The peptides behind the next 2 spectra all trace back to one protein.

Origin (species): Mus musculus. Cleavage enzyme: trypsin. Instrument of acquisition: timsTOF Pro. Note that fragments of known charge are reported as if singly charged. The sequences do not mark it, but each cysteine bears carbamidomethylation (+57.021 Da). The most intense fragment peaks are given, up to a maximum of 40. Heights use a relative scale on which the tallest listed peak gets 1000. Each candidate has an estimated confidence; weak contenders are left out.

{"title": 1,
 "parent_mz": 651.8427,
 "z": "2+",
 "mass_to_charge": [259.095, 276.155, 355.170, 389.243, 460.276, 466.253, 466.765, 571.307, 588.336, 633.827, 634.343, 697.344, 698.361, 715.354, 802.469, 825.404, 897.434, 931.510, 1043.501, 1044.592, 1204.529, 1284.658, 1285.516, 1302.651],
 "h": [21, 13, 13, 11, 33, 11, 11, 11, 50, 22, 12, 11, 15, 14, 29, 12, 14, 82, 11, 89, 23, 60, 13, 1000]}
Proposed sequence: EEIEK[hydroxyisobutyryl]QALEK, probability 90%
Assignments: 259.10 is b2, 276.16 is y2, 389.24 is y3, 460.28 is y4, 466.25 is y7^2, 571.31 is y5-NH3, 588.34 is y5, 697.34 is b5-H2O, 715.35 is b5, 802.47 is y6, 825.40 is b6-H2O, 931.51 is y7, 1044.59 is y8

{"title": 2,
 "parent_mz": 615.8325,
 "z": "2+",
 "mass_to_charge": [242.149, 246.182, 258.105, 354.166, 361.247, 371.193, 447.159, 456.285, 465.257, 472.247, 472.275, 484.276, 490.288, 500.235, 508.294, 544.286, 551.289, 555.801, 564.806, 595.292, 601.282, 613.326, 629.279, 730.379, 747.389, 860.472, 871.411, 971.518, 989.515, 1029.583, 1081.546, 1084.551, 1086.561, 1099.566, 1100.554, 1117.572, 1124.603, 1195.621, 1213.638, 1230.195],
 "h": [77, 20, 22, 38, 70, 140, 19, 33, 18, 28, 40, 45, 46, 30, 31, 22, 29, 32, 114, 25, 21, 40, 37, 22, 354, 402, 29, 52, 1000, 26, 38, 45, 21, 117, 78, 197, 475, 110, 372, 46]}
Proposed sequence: LQELEQEK[hydroxyisobutyryl]K, probability 90%
Assignments: 242.15 is b2, 354.17 is b3-NH3, 361.25 is y2, 371.19 is b3, 456.29 is a4, 472.28 is y3-H2O, 484.28 is b4, 490.29 is y3, 500.24 is int. QELE, 601.28 is int. EQEK[hydroxyisobutyryl], 747.39 is y5, 860.47 is y6, 989.52 is y7, 1084.55 is b8, 1099.57 is y8-H2O, 1100.55 is y8-NH3, 1117.57 is y8

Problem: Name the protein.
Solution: LIM domain only 7 (Lmo7, A0AAQ4VMW3).